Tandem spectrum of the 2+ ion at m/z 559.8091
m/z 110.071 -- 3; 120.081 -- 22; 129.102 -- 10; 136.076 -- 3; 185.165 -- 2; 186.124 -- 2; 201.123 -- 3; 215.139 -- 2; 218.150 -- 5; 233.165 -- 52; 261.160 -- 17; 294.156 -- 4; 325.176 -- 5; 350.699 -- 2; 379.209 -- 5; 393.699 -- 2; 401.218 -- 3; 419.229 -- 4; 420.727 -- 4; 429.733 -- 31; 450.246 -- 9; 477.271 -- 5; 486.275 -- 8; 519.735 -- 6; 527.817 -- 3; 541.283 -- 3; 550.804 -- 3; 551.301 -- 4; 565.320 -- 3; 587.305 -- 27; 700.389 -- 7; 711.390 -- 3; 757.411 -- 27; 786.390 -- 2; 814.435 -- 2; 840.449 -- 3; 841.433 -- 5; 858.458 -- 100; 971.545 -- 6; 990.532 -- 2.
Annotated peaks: y3 450.25, y4 587.31, y4(2+) 294.16, y5 700.39, y5(2+) 350.70, y6 757.41, y6(2+) 379.21, y7 858.46, y7(2+) 429.73, y8 971.55, y8(2+) 486.28, b2 261.16, b4 419.23, b8(2+) 477.27, y7-H2O 840.45, y7-NH3 841.43, y7-H2O(2+) 420.73, b4-H2O 401.22, a2 233.17, parent-H2O(2+) 550.80, parent-NH3(2+) 551.30, IT internal 215.14, imm H 110.07, imm F 120.08
Potential peptides: {"FITGIHRQF": "99%"}
Modified residues: none
Molecular formula: C53H79N15O12
Share of listed intensity explained: 86%
Bond coverage: 7 of 8
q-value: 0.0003
Species: Homo sapiens
Residues the ladder does not order: R7-Q8

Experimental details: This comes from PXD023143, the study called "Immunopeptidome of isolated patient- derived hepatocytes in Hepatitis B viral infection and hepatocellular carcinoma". Derived from Homo sapiens. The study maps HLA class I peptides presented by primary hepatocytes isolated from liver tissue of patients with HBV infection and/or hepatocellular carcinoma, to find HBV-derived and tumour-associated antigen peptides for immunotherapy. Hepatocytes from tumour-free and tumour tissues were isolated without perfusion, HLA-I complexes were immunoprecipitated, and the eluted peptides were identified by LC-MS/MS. Conditions of this sample: extract: HLA-I bound peptides (immunoprecipitation). Digestion enzyme: none used. MS2 spectra: HCD, acquired on Orbitrap Fusion Lumos.